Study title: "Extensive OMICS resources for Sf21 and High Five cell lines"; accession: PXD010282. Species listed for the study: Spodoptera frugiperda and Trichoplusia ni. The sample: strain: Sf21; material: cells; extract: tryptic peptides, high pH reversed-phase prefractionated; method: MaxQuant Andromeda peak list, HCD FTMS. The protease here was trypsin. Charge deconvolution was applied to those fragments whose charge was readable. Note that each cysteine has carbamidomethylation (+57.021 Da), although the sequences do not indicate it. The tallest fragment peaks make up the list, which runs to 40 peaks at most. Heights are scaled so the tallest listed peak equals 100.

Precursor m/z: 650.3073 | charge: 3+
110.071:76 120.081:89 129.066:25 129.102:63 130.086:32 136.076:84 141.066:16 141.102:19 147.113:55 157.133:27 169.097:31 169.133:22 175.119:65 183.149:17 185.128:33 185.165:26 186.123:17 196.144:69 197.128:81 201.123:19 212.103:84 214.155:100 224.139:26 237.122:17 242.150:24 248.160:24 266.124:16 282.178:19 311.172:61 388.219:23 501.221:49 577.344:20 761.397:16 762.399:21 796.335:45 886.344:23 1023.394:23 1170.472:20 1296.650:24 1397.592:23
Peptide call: QLPNVVQFHCSMEMTK
Probability: 0.90
Modified residues: only the fixed ones | Molecular formula: C83H133N23O25S3 | Theoretical neutral mass: 1947.9005 Da | Error: -0.2 ppm | Neutral mass: 1947.900 Da
Matched peaks:
110.071 76 imm(H)
120.081 89 imm(F)
129.066 25 ?
129.102 63 y1-H2O
130.086 32 y1-NH3
136.076 84 ?
141.066 16 ?
141.102 19 ?
147.113 55 y1
157.133 27 ?
169.097 31 ?
169.133 22 ?
175.119 65 ?
183.149 17 ?
185.128 33 ?
185.165 26 ?
186.123 17 ?
196.144 69 ?
197.128 81 ?
201.123 19 ?
212.103 84 ?
214.155 100 a2
224.139 26 b2-H2O
237.122 17 ?
242.150 24 b2
248.160 24 y2
266.124 16 ?
282.178 19 ?
311.172 61 internal-PNV
388.219 23 ?
501.221 49 ?
577.344 20 ?
761.397 16 ?
762.399 21 ?
796.335 45 ?
886.344 23 y7
1023.394 23 y8
1170.472 20 y9
1296.650 24 ?
1397.592 23 y11